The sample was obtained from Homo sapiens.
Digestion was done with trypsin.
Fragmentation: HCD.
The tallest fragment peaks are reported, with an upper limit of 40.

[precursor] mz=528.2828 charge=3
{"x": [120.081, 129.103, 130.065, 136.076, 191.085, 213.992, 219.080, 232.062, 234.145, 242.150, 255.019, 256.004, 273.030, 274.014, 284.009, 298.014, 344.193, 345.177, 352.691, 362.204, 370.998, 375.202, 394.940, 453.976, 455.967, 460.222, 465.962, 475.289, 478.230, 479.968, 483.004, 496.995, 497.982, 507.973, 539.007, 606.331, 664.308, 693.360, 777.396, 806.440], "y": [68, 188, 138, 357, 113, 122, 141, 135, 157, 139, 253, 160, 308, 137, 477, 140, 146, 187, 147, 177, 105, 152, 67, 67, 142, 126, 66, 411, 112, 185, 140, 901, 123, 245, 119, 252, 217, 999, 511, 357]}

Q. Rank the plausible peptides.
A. YDKAWLLSMIQSK
ID confidence: confident

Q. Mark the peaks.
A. 234.145 (y2) | 362.204 (y3) | 475.289 (y4) | 606.331 (y5) | 693.360 (y6) | 806.440 (y7) | 478.230 (b4) | 664.308 (b5) | 777.396 (b6) | 129.103 (y1-H2O) | 344.193 (y3-H2O) | 345.177 (y3-NH3) | 460.222 (b4-H2O) | 191.085 (internal SM-CO) | 219.080 (internal SM) | 242.150 (internal IQ) | 136.076 (imm Y)

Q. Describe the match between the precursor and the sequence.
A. The calculated m/z equals 528.2814; accordingly, the error equals +2.6 ppm.

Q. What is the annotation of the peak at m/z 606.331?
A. Assignment for m/z 606.331: y5, i.e. the last 5 residues (MIQSK), charge 1+.